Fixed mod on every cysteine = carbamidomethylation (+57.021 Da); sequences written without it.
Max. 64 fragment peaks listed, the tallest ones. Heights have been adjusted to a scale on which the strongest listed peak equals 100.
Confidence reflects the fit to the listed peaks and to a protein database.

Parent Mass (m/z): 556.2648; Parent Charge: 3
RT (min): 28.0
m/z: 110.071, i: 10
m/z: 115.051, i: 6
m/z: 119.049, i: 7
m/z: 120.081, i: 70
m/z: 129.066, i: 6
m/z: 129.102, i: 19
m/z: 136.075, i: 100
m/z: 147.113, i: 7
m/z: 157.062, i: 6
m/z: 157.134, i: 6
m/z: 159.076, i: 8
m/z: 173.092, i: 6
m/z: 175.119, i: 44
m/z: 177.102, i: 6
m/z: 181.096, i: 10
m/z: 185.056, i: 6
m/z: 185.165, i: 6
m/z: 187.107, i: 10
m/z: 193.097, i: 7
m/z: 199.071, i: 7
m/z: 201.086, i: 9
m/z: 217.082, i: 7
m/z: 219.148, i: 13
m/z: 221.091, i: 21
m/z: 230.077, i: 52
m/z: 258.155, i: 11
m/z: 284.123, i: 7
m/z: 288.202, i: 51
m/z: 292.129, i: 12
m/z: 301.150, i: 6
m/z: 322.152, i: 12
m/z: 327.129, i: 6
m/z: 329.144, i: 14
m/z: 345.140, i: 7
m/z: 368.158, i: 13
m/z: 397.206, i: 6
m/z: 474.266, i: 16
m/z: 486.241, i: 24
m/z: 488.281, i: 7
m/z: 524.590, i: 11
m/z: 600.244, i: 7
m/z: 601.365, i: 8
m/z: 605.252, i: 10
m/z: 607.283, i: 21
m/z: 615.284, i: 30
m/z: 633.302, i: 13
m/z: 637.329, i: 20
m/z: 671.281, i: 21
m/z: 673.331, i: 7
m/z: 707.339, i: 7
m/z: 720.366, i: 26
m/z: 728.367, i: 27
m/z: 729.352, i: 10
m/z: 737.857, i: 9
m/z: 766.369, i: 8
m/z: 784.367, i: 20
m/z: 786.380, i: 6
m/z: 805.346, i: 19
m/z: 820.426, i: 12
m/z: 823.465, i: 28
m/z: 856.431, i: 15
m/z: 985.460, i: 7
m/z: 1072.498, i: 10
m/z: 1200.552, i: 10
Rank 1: YGFVGASEQLESSHR
Confidence: 0.99
Modified residues: none; Chemical formula: C72H107N21O25; Monoisotopic mass: 1665.7747 Da; Precursor mass error: -1.3 ppm; Bond coverage: 10 of 14; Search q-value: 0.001; Measured neutral mass: 1665.773 Da
Ions assigned: {"175.119": "y1", "486.241": "y4", "615.284": "y5", "728.367": "y6", "856.431": "y7", "985.460": "y8", "1072.498": "y9", "1200.552": "y11", "221.091": "b2", "368.158": "b3", "193.097": "a2", "327.129": "internal SEQ-H2O", "345.140": "internal SEQ", "110.071": "imm H", "120.081": "imm F", "136.075": "imm Y"}

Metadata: Protease used: trypsin. Note that the data were acquired on Q Exactive with HCD fragmentation.